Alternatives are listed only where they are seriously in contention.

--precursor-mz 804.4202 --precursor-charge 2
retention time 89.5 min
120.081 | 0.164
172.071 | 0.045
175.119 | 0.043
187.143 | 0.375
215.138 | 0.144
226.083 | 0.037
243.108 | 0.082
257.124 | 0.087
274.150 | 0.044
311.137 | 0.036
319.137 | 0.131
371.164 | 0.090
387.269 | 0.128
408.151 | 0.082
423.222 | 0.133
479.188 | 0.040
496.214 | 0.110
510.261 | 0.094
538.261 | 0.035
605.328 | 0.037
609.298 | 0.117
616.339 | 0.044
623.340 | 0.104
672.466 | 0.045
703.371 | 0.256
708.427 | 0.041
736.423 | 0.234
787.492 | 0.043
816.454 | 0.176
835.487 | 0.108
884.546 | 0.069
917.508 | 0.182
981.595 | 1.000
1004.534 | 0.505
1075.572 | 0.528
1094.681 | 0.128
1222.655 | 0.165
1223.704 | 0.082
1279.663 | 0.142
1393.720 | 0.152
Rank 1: TLNGFASTLSNDVLR (0.99)
Bond coverage: 10 of 14; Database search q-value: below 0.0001; Protein match: Nucleoporin NUP120 (NUP120, P35729); Residues: 512-526; Species: Saccharomyces cerevisiae; Measured neutral mass: 1606.826 Da; Residues whose order the peaks leave open: T1-L2, G4-F5, N11-D12, V13-L14
Assignments: 120.081 (F immonium); 172.071 (NG internal); 175.119 (y1); 187.143 (a2); 215.138 (b2); 319.137 (NGF internal); 387.269 (y3); 616.339 (y5); 703.371 (y6); 816.454 (y7); 917.508 (y8); 1004.534 (y9); 1075.572 (y10); 1279.663 (y12)

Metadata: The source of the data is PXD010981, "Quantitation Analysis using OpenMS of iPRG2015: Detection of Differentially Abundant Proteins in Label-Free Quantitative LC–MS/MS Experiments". The sample was sourced from Saccharomyces cerevisiae. Conditions of this sample: strain: S288c (ATCC 204508); material: tryptic digest of whole cells with spiked-in protein digests; spike-in mixture: sample 1. The enzyme used for digestion was trypsin. Acquisition details: instrument Q Exactive, fragmentation HCD.